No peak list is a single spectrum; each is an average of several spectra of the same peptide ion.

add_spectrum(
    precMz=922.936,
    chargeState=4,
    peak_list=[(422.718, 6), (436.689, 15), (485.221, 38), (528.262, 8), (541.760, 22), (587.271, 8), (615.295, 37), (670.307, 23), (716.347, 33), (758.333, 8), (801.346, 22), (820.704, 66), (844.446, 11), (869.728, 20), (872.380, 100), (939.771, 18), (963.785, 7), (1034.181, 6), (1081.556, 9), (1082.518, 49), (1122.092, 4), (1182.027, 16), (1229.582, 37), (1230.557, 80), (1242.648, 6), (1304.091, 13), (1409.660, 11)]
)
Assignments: b8++ (436.689), b9++ (485.221), b10++ (541.760), b11++ (615.295), b6 (670.307), y8 (716.347), b7 (801.346), y22+++ (820.704), y9 (844.446), y23+++ (869.728), b8 (872.380), y25+++ (939.771), b10 (1082.518), y21++ (1182.027), b11 (1229.582), y22++ (1230.557), y23++ (1304.091)
Putative IDs:
- DRAPTEMAPLFPGC[+57.0215]DYEHWLIVMDKPGGEGATK 90%
PTMs: carbamidomethylation on C14
Monoisotopic mass: 3687.7160 Da
Backbone bonds with an ion: 9 of 32
Residues whose order the peaks leave open: D1-E6, G13-D24, P26-K33

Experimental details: Species of origin: Zea mays. Fragmented using CID.